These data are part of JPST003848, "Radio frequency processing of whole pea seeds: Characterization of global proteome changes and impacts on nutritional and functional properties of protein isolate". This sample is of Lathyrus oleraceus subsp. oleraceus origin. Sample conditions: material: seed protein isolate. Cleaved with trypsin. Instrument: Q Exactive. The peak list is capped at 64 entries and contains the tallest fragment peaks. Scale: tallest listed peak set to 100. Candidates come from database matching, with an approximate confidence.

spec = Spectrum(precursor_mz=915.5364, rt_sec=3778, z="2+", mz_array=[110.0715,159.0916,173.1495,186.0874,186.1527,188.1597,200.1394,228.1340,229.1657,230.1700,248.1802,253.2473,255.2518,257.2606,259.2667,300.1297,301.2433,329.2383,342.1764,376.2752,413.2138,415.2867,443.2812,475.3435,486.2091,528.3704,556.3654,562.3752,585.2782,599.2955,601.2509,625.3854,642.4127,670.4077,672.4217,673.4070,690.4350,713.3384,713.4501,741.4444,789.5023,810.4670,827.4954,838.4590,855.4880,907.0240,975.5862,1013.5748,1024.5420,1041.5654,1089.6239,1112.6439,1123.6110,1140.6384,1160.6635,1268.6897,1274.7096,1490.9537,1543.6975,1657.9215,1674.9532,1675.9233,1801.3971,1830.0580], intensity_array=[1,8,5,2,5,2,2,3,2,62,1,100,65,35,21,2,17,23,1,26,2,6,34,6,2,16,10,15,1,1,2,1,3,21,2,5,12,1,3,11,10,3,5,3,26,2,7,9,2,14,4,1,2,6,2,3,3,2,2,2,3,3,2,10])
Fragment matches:
376.2752: y1 +K(tmt)
475.3435: y2 +V
562.3752: y3 +S
690.4350: y4 +Q
789.5023: y5 +V
975.5862: y6 +W
1089.6239: y7 +N
1160.6635: y8 +A
1274.7096: y9 +N
329.2383: b1 +(tmt)-V
443.2812: b2 +N
556.3654: b3 +I
670.4077: b4 +N
741.4444: b5 +A
855.4880: b6 +N
1041.5654: b7 +W
1140.6384: b8 +V
1268.6897: b9 +Q
672.4217: y4-H2O
673.4070: y4-NH3
838.4590: b6-NH3
1024.5420: b7-NH3
1123.6110: b8-NH3
301.2433: a1
415.2867: a2
528.3704: a3
642.4127: a4
713.4501: a5
827.4954: a6
1013.5748: a7
1112.6439: a8
907.0240: prec-NH3^2
1830.0580: prec
186.0874: internal NA
200.1394: internal NI-CO
228.1340: internal NI
300.1297: internal NAN
342.1764: internal NIN
413.2138: internal NINA
486.2091: internal NANW
159.0916: W immonium
230.1700: whole tag
Best hit: (tmt)-VNINANWVQSVK(tmt) (99%)
Backbone bonds with an ion: 11 of 11
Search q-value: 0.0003
Observed mass: 1829.058 Da
Order not shown by the fragments: none